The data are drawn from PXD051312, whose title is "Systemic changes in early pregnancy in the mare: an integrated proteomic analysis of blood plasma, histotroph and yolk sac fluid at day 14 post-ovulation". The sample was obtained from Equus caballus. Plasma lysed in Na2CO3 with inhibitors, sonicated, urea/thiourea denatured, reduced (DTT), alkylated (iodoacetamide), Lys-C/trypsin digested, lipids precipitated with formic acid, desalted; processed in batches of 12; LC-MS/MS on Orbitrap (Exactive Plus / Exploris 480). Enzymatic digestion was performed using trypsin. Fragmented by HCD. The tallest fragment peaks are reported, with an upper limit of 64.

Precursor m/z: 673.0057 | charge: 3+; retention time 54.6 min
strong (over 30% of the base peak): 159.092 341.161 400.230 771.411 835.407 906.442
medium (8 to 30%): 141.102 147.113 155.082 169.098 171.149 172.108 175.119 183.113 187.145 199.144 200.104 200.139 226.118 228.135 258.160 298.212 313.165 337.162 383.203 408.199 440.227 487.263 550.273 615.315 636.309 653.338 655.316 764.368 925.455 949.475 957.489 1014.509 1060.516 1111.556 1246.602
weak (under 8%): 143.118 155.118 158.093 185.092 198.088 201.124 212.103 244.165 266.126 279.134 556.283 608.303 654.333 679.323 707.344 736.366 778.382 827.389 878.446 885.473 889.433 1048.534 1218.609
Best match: GAVEAAHQAAPGWVGQSPGAR - 99%
Bonds covered: 12 of 20 | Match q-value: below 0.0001 | Source protein: Aldehyde dehydrogenase family 16 member A1 (ALDH16A1, A0A9L0TI87) | Residues: 592-612 | Measured neutral mass: 2015.995 Da | Order taken from the database: G1-V3, E4-H7, V14-G15, P18-A20
Assignments: 141.102: internal-AP-CO, 155.082: internal-PG, 158.093: y1-NH3, 159.092: W immonium, 169.098: internal-AP, 172.108: internal-QA-CO, 175.119: y1, 185.092: internal-SP, 200.104: internal-QA, 200.139: a3, 226.118: internal-APG, 228.135: b3, 266.126: internal-HQ, 337.162: internal-AHQ, 341.161: internal-PGW, 383.203: y4-NH3, 400.230: y4, 408.199: internal-AAHQ, 440.227: internal-PGWV, 487.263: y5, 556.283: y11^2, 615.315: y6, 636.309: b7, 654.333: y7-H2O, 655.316: y7-NH3, 764.368: b8, 771.411: y8, 835.407: b9, 878.446: a10, 906.442: b10, 957.489: y9, 1014.509: y10, 1060.516: b12, 1111.556: y11, 1218.609: a13, 1246.602: b13